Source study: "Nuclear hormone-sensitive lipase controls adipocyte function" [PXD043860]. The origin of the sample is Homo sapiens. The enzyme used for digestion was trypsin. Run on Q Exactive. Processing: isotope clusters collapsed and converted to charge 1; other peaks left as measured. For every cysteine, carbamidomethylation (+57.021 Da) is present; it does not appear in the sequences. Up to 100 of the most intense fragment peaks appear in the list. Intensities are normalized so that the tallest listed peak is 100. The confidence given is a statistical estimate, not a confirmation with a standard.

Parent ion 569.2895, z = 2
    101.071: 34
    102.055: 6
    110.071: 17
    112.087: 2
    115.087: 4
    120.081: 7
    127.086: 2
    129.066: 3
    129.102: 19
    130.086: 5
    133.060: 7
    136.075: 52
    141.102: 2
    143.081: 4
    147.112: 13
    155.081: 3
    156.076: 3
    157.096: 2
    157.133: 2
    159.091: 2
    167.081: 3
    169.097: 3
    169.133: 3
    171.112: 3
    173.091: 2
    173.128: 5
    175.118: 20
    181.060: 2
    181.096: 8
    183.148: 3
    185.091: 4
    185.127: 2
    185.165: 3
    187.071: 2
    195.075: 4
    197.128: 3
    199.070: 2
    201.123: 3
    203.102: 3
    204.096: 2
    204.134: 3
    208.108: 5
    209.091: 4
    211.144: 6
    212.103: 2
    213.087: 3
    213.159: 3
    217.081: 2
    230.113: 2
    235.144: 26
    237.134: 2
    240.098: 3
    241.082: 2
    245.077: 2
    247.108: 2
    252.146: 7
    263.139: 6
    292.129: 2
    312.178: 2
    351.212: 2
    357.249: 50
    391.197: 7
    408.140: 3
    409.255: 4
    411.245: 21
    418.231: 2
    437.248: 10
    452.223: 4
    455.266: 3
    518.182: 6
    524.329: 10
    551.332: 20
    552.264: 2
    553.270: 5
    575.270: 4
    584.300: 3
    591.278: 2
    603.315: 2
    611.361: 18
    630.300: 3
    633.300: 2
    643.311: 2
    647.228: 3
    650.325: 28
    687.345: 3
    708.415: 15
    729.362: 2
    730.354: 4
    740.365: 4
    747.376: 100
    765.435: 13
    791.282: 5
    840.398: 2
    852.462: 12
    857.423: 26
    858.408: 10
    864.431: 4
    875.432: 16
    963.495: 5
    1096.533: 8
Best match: VYQPPTYNR, probability 99%
Mods: none
Calculated monoisotopic mass: 1136.5615 Da
Error: +2.6 ppm
Backbone bonds with an ion: 6 of 8
Protein's organism: Homo sapiens
Observed mass: 1136.564 Da
Residues the ladder does not order: V1-Y2, Y7-N8
Interpreted peaks:
mz,ion
747.376,y6
136.075,Imm-Y
101.071,Imm-Q
650.325,y5
235.144,a2
857.423,y7-H2O
175.118,y1
875.432,y7
858.408,y7-NH3
391.197,b3
263.139,b2
553.270,y4
452.223,y3
730.354,y6-NH3
112.087,Imm-R-NH3
633.300,y5-NH3
729.362,y6-H2O